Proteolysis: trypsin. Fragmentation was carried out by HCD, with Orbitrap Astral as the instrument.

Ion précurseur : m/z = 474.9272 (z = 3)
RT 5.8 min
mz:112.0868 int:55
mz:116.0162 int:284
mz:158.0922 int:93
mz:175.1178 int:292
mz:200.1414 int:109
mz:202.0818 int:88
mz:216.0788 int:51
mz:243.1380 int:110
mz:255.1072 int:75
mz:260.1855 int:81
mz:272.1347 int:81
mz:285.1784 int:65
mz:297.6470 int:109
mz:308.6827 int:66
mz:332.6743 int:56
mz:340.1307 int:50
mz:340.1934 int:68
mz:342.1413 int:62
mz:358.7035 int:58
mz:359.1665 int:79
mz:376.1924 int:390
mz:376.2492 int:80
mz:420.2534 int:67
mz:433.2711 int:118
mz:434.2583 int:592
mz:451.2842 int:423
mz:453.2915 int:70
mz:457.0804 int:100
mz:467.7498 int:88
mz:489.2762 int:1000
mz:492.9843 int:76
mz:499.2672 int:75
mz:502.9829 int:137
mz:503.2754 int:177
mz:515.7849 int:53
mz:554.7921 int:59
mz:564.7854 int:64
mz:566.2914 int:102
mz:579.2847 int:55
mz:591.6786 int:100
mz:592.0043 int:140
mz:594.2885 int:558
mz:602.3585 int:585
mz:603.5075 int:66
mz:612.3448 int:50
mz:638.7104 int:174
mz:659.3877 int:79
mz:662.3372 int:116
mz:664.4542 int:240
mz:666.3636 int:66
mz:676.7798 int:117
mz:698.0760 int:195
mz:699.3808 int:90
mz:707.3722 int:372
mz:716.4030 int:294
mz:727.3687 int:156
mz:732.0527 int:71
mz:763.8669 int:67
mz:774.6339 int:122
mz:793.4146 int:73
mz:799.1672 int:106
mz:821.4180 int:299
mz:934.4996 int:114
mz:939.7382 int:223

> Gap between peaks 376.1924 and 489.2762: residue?
The residue mass of leucine or isoleucine (L/I) is 113.0841, which matches the gap of 113.0838.

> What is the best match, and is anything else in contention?
(tmtpro)-EC(cam)LNLLSNR
Confidence in the match: 99%

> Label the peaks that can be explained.
489.2762,y4
434.2583,b1
602.3585,y5
594.2885,b2
376.1924,y3
707.3722,b3
821.4180,b4
716.4030,y6
175.1178,y1
934.4996,b5
566.2914,a2
158.0922,y1-NH3
699.3808,y6-NH3
202.0818,int SN
272.1347,y2-NH3
359.1665,y3-NH3
793.4146,a4
358.7035,y6 2+
112.0868,R-NH3 immonium

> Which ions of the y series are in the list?
y1, y3, y4, y5 and y6.

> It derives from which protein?
Metaxin-3 (MTX3, Q5HYI7), residues 175 to 183.